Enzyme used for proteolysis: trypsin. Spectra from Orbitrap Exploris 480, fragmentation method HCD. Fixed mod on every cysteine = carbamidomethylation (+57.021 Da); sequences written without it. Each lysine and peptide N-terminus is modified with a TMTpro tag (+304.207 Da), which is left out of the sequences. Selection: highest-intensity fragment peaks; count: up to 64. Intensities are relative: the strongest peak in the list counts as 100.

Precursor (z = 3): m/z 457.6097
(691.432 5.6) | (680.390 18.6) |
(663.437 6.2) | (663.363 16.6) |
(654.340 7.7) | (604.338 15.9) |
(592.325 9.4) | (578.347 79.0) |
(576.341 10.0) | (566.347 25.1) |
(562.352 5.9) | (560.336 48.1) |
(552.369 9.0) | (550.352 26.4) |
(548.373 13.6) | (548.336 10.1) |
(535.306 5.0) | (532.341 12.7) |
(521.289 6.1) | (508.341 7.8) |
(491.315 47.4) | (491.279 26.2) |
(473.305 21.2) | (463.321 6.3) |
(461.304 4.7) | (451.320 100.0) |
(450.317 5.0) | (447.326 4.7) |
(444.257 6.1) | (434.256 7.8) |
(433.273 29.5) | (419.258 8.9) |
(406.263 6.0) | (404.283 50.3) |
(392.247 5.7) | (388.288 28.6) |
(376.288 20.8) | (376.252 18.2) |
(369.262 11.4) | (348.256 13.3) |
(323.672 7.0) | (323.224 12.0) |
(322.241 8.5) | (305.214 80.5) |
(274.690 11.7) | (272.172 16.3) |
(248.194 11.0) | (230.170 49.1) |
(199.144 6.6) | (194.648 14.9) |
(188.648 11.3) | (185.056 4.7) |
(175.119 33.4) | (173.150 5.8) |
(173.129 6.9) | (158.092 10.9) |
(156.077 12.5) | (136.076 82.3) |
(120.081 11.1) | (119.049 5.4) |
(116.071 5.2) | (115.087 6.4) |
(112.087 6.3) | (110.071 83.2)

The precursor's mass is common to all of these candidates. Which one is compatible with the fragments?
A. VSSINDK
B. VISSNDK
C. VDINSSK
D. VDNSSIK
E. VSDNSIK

It's A: VSSINDK.

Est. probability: 0.99
Assignments:
m/z 305.214: tag ion
m/z 376.288: a1
m/z 404.283: b1
m/z 451.320: y1
m/z 463.321: a2
m/z 473.305: b2-H2O
m/z 491.315: b2
m/z 548.336: y2-H2O
m/z 550.352: a3
m/z 560.336: b3-H2O
m/z 566.347: y2
m/z 578.347: b3
m/z 663.363: y3-NH3
m/z 663.437: a4
m/z 680.390: y3
m/z 691.432: b4